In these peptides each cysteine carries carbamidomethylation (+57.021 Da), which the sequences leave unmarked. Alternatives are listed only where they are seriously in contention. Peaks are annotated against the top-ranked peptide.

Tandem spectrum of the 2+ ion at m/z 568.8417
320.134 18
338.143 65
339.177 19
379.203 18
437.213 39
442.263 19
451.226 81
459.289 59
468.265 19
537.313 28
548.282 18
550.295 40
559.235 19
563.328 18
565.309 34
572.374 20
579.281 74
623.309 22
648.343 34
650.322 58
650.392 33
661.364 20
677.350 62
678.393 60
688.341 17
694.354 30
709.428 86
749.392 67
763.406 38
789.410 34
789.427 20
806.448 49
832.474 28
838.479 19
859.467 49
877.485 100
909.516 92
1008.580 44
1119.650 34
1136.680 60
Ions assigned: {"442.26": "y4-17", "459.29": "y4", "537.31": "a5", "548.28": "b5-17", "565.31": "b5", "572.37": "y5", "650.39": "a6", "661.36": "b6-17", "678.39": "b6", "789.43": "b7-17", "806.45": "b7", "859.47": "b8-18", "877.49": "b8", "1136.68": "p"}
Peptide call: VHINTIQALK
Estimated probability: 90%
Modifications: none
Chemical formula: C51H89N15O14
Neutral mass: 1135.669 Da
Stretches of unproven order: V1-T5, L9-K10

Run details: Digestion: trypsin. Acquired on timsTOF Pro.